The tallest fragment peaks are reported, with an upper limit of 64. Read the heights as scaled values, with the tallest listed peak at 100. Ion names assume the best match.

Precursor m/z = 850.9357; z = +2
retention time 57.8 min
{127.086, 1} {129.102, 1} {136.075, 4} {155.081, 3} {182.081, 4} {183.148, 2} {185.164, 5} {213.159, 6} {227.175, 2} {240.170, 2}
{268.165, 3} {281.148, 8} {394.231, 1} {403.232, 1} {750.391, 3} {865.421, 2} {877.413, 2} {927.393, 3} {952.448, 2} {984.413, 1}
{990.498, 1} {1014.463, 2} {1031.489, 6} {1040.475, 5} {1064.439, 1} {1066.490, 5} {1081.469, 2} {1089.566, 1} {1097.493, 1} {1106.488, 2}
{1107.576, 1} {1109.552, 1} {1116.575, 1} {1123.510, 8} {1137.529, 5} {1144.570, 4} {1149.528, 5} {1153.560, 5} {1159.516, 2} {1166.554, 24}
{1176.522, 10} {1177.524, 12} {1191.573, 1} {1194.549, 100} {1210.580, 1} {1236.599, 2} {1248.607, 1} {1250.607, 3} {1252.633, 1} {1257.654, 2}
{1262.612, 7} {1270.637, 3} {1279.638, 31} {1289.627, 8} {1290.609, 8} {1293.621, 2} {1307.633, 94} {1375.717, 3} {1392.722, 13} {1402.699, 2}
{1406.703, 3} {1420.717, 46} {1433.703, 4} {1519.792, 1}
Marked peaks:
182.081	y1 +Y
281.148	y2 +V
394.231	y3 +L
1107.576	y10
1270.637	y11 +Y
1433.703	y12 +Y
155.081	b2 +GP
268.165	b3 +I
750.391	b6 +YYR
865.421	b7 +D
952.448	b8 +S
1066.490	b9 +N
1123.510	b10 +G
1194.549	b11 +A
1307.633	b12 +I
1420.717	b13 +L
1519.792	b14 +V
1089.566	y10-18
1252.633	y11-18
1106.488	b10-17
1177.524	b11-17
1289.627	b12-18
1290.609	b12-17
1402.699	b13-18
127.086	a2
240.170	a3
1166.554	a11
1279.638	a12
1392.722	a13
185.164	internal LV-28
213.159	internal LV
227.175	internal IL
136.075	imm. Y
Candidates:
1. GPIYYRDSNGAILVY (99%)
Mods: none
Error: -0.1 ppm
Explained intensity: 82%
Cleavages seen: 13 of 14
Protein: Ras-related protein Rab-21 (RAB21, Q17R06)
Residues whose order the peaks leave open: G1-P2

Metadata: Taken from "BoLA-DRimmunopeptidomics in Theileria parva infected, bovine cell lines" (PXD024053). Sample origin: Bos taurus. No digest: the peptides were measured without adding a protease.